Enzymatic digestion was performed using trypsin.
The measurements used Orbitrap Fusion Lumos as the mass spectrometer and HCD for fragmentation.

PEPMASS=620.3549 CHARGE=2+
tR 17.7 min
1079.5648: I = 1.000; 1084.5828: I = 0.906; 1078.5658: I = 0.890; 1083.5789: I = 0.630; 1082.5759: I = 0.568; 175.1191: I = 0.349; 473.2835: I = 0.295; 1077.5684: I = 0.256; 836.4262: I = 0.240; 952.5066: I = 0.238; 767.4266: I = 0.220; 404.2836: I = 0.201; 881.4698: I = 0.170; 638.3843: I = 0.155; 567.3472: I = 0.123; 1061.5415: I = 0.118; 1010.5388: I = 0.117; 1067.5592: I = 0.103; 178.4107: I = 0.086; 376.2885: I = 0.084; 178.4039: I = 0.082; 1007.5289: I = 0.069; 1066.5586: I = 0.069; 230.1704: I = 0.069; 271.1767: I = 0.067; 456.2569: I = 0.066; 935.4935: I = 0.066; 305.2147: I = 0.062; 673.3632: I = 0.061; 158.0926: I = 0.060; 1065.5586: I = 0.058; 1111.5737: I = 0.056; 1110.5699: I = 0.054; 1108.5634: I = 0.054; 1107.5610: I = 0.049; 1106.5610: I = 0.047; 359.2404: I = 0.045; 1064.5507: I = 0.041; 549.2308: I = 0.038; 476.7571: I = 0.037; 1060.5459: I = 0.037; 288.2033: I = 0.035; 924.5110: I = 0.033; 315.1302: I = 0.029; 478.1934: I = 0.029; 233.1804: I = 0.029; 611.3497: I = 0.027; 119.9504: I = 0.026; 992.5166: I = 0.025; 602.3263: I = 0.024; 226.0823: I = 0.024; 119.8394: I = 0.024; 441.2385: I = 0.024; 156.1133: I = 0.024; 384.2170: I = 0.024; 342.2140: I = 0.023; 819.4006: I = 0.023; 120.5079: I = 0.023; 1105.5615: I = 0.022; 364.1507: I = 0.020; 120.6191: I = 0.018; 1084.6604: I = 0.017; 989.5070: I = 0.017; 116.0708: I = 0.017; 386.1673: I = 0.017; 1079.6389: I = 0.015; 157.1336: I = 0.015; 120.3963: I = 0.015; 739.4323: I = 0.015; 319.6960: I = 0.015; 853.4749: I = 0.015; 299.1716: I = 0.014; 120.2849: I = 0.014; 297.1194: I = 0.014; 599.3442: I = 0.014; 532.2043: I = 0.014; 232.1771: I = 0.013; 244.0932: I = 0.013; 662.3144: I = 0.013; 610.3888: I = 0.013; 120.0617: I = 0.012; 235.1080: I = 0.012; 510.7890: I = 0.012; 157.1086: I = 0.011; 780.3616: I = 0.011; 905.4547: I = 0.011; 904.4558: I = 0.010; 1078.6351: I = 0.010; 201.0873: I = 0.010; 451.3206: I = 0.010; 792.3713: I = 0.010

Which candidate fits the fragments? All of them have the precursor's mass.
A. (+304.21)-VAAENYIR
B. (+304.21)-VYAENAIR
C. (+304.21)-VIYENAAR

(+304.21)-VYAENAIR, listed as B.

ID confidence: 0.99
Interpreted peaks:
* 157.1086 = y1-H2O
* 158.0926 = y1-NH3
* 175.1191 = y1
* 271.1767 = y2-NH3
* 288.2033 = y2
* 297.1194 = internal AEN-H2O
* 299.1716 = internal NAI
* 305.2147 = tag ion
* 315.1302 = internal AEN
* 342.2140 = y3-NH3
* 359.2404 = y3
* 364.1507 = internal YAE
* 376.2885 = a1
* 386.1673 = internal AENA
* 404.2836 = b1
* 456.2569 = y4-NH3
* 473.2835 = y4
* 478.1934 = internal YAEN
* 567.3472 = b2
* 602.3263 = y5
* 610.3888 = a3
* 611.3497 = prec-H2O++
* 638.3843 = b3
* 673.3632 = y6
* 739.4323 = a4
* 767.4266 = b4
* 819.4006 = y7-NH3
* 836.4262 = y7
* 853.4749 = a5
* 881.4698 = b5
* 924.5110 = a6
* 952.5066 = b6